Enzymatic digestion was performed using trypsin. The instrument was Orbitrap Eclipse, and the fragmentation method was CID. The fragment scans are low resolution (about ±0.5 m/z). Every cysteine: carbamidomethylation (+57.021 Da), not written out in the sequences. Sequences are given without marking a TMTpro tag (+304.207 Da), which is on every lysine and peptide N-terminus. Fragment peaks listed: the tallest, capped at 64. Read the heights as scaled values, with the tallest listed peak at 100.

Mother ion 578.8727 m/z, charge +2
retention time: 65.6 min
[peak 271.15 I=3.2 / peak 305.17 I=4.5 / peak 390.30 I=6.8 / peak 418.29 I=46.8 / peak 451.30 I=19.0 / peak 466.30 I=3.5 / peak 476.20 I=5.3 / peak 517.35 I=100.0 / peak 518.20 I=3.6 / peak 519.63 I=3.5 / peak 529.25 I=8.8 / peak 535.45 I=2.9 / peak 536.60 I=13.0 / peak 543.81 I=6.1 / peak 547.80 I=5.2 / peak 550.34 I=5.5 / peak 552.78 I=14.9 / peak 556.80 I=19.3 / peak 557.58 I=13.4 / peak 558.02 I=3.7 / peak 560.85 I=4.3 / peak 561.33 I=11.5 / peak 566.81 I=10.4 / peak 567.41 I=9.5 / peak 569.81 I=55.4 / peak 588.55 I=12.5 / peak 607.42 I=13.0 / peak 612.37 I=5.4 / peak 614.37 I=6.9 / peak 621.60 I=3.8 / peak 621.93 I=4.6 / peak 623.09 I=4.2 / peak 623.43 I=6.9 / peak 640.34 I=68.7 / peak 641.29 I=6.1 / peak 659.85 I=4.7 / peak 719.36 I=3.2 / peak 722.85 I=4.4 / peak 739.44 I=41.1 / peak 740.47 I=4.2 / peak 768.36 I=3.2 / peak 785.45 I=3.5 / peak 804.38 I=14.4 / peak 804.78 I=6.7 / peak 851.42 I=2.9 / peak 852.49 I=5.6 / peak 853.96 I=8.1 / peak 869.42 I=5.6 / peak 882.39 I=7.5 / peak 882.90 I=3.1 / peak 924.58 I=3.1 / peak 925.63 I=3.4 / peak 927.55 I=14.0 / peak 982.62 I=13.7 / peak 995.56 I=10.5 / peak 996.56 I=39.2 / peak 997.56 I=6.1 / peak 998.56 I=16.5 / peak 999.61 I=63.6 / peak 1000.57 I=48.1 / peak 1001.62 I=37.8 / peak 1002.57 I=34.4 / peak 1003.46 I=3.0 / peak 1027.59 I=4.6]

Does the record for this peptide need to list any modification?
No modifications to list.

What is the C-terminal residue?
R, arginine.

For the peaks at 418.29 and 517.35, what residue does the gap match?
The step is 99.06; valine (V) has residue mass 99.07 and matches it.

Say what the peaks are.
271.15 [y2-NH3], 390.30 [a1], 418.29 [b1], 517.35 [b2], 518.20 [b2+i], 569.81 [p-H2O(2+)], 614.37 [b3], 623.43 [y6-NH3], 640.34 [y6], 641.29 [y6+i], 739.44 [y7], 982.62 [b7]

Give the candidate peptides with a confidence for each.
1. LVPPGTLR (0.99)

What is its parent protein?
DNA polymerase III subunit gamma/tau (dnaX, A0ABY3WTU4), residues 179 to 186.

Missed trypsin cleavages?
Zero.

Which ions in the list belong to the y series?
y6 and y7.

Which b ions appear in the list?
b1, b2, b3 and b7.